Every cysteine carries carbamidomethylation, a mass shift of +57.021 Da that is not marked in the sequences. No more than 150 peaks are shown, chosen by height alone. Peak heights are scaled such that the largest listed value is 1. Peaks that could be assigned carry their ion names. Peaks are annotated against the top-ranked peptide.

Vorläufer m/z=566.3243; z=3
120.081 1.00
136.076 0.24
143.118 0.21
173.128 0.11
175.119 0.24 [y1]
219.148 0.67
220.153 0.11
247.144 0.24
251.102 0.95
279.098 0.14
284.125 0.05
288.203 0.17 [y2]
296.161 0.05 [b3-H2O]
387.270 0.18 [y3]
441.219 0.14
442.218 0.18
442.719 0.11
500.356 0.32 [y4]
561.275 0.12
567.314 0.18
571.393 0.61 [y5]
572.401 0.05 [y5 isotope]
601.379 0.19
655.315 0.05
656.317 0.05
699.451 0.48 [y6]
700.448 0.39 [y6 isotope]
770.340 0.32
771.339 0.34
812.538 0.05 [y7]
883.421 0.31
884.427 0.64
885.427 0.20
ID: EALATVNGELQALVLR, probability 0.90
Modified residues: none
Formula: C74H129N21O24
Calculated mass: 1695.9519 Da
Intensity explained: 28%
Residues whose order the peaks leave open: E1-E9

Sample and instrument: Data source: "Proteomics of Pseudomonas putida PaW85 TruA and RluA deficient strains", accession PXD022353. Species sampled: Pseudomonas putida KT2440. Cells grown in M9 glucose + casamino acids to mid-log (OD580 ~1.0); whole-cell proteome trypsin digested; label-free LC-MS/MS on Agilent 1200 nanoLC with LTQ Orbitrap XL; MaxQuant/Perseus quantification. Sample details: strain: PaW85 (KT2440 isogenic); material: whole cells; genotype: rluA deletion; medium: M9 glucose + casamino acids; time: mid-log phase. Cleavage enzyme: trypsin. The experiment used LTQ Orbitrap XL as its mass spectrometer.